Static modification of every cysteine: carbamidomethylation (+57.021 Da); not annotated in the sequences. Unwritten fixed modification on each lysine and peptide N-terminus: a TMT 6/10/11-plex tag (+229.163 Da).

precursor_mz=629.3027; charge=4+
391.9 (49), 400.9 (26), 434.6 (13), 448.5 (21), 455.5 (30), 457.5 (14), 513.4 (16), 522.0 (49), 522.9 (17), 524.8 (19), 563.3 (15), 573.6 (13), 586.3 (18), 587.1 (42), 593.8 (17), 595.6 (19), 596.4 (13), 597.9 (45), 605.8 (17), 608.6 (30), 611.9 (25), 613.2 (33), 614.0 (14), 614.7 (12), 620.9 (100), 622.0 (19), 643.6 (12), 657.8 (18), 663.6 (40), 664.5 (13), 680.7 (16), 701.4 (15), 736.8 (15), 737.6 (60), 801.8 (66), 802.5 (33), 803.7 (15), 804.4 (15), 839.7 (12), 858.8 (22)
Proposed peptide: CHDGTIEFTSIDAHN[Deamidated]GVAPSR (uncertain)
Precursor neutral mass: 2513.182 Da
Assigned peaks: {"586.3": "y6", "701.4": "y7", "455.5": "y9^2", "613.2": "y12^2", "801.8": "y15^2", "400.9": "b5^2", "457.5": "b6^2", "522.0": "b7^2", "663.6": "y13^2 or y19^3", "736.8": "y14^2 or b11-H2O^2"}

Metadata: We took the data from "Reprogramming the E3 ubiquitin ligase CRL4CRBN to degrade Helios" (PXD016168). The analysed material came from Homo sapiens. The sample: run type: fraction series; strain: Jurkat; material: cells; health: T-cell acute lymphoblastic leukemia cell line; time: 4 hours; tmt channels: vehicle (DMSO) x3, ALV1 1 µM, ALV2 1 µM; fraction: 12. The digesting enzyme was trypsin. Mass spectrometer Orbitrap Fusion Lumos, fragmentation CID. Expect fragment mass errors of up to 0.5 m/z.